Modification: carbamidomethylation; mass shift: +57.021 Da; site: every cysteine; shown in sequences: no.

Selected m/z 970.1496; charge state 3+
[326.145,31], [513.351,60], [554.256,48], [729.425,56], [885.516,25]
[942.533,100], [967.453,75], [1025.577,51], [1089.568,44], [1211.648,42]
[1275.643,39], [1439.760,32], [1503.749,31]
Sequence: KLM(ox)EQYGTPNNIDIWM(ox)GGVSEPLKR
Confidence: 90%
Mods: oxidation on M3 and oxidation on M16 | Elemental formula: C127H202N34O40S2 | Intensity explained: 100% | Cleavages seen: 8 of 24 | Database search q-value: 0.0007 | Protein match: Myeloperoxidase (MPO, P05164) | Protein positions: 629-653 | Order not fixed by the main ion series: K1-T8, P9-I12, D13-I14, G18-V19, S20-E21, P22-R25
Peak identities:
513.351,y4
729.425,y6
885.516,y8
942.533,y9
1089.568,y10
1275.643,y11
1503.749,y13
967.453,b8
1025.577,y10-CH4SO
1211.648,y11-CH4SO
1439.760,y13-CH4SO
326.145,internal-PNN
554.256,internal-PNNID

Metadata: The sample material stems from Homo sapiens. Experimental condition: material: neutrophil extracellular trap proteins (nuclease-released); treatment: PMA (phorbol 12-myristate 13-acetate); dose: 50 nM; time: 4 h stimulation; medium: RPMI 1640 with 2% human AB serum. The proteins were cleaved with trypsin. The peptides were measured on Q Exactive.